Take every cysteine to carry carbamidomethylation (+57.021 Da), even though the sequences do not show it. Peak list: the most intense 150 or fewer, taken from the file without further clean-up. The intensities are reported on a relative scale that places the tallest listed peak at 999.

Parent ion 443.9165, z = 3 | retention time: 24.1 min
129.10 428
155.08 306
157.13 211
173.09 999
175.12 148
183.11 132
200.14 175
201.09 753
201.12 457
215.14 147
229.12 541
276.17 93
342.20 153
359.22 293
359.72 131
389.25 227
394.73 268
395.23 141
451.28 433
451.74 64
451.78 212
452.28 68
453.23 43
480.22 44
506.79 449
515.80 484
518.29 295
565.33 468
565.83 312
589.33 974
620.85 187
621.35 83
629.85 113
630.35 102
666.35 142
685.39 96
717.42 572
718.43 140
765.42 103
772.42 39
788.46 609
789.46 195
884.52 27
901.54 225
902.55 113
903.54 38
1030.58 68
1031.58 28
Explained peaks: a2+ 173.09, y5+ 589.33, b2+ 201.09, y7+ 788.46, y6+ 717.42, int EV 229.12, y9++ 515.80, y10++ 565.33, int EV-CO 201.12, y9-H2O++ 506.79, y8++ 451.28, y10++ 13C 565.83, y4+ 518.29, y6++ 359.22, y7++ 394.73, y3+ 389.25, y8+ 901.54, y8++ 13C 451.78, y7+ 13C 789.46, y11-H2O++ 620.85, int AK 200.14, int VEL 342.20, y1+ 175.12, int IT 215.14, y7++ 13C 395.23, y6+ 13C 718.43, y6++ 13C 359.72, y11++ 629.85, y8+ 13C 902.55, y11++ 13C 630.35, y2+ 276.17, y11-H2O++ 13C 621.35, y9+ 1030.58, y8++ 13C2 452.28, y8+ 13C2 903.54, y9+ 13C 1031.58, y8-NH3+ 884.52
Suggested sequence: AEVELAKAEITR
How sure: 99%
Formula: C57H100N16O20
Precursor mass error: -1.7 ppm
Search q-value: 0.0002
Protein's organism: Mycolicibacterium smegmatis

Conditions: Material from Mycolicibacterium smegmatis was analysed. Anti-FLAG M2 resin immunoprecipitation from lysates, elution with 3x FLAG peptide, tryptic digestion; nanoLC on Acclaim PepMap100 50 cm column coupled to Orbitrap Fusion Lumos, label-free. Experimental condition: material: cells; genotype: wild type (untagged); time: stationary phase (24 h); medium: Middlebrook 7H9 with 0.2% glycerol and 0.05% Tween 80; extract: anti-FLAG immunoprecipitation eluate. Proteins were cut into peptides with trypsin. MS instrument: Orbitrap Fusion Lumos | fragmentation: HCD.